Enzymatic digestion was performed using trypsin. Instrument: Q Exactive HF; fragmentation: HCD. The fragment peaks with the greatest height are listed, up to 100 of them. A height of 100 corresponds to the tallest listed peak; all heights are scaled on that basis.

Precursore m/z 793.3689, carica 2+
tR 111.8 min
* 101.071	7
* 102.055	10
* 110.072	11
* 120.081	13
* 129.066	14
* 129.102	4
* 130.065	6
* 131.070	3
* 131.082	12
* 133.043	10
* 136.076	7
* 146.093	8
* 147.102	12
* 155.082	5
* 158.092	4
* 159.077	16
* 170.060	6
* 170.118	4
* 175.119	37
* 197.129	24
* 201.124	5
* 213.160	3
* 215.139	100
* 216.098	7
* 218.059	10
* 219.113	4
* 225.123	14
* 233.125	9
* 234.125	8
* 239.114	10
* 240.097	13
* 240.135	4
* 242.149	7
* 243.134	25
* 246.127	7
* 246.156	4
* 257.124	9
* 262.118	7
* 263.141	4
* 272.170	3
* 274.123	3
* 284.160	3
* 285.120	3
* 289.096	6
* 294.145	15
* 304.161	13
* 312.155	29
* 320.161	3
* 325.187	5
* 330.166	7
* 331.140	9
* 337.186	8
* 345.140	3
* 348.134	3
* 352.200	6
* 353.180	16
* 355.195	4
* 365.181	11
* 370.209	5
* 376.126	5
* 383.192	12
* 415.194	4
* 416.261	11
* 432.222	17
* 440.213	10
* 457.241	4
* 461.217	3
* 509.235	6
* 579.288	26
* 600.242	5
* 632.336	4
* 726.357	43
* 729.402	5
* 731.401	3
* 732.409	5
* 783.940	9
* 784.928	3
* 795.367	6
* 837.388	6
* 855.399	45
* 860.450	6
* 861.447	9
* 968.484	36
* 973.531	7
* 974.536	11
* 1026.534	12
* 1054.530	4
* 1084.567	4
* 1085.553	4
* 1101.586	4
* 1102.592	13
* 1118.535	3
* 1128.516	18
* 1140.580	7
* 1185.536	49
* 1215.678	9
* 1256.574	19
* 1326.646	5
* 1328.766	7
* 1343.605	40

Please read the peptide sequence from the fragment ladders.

The precursor ion (m/z 793.3689, charge 2+) has a neutral mass of 1584.723 Da.

y ions in order from the C-terminus, measured from water plus a proton (19.018):
y1 175.119: +156.101 = R
y2 304.161: +129.042 = E
y3 432.222: +128.061 = Q
y4 579.288: +147.066 = F
y5 726.357: +147.069 = F
y6 855.399: +129.042 = E
y7 968.484: +113.085 = L/I
y8 1128.516: +160.032 = C(+57.02)
y9 1185.536: +57.020 = G
y10 1256.574: +71.038 = A
y11 1343.605: +87.031 = S
The whole peptide (MH+) lies 242.13 above the last y ion, matching possibly E + L/I, or K + N (order not shown)

b series from the N-terminal end, starting value H+ (1.007):
b2 243.134: +242.127 = possibly E + L/I, or K + N (order not shown)
b3 330.166: +87.032 = S

That gives <242.127>SAGC(+57.02)LEFFQER; these steps do not settle the rest. Any L could be I.

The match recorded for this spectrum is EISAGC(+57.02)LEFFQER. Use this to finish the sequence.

EI weighs 242.127, for the gap of 242.127.
The whole peptide comes to 1584.724 Da, against 1584.723 measured.

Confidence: 99%
Peak identities:
215.139	a2+
1185.536	y9+
855.399	y6+
726.357	y5+
1343.605	y11+
175.119	y1+
968.484	y7+
312.155	b3-H2O+
579.288	y4+
243.134	b2+
1256.574	y10+
1128.516	y8+
432.222	y3+
159.077	internal SA
129.066	internal AG
225.123	b2-H2O+
120.081	imm F
304.161	y2+
383.192	b4-H2O+
131.082	internal SA-CO
133.043	imm C(cam)
102.055	a1+
440.213	b5-H2O+
218.059	internal GC(+57.02)
330.166	b3+
101.071	imm Q
216.098	internal SAG
246.127	internal C(+57.02)L-CO
289.096	internal AGC(+57.02)
837.388	y6-H2O+
201.124	internal IS
600.242	b6-H2O+
376.126	internal SAGC(+57.02)
158.092	y1-NH3+
415.194	y3-NH3+
274.123	internal C(+57.02)L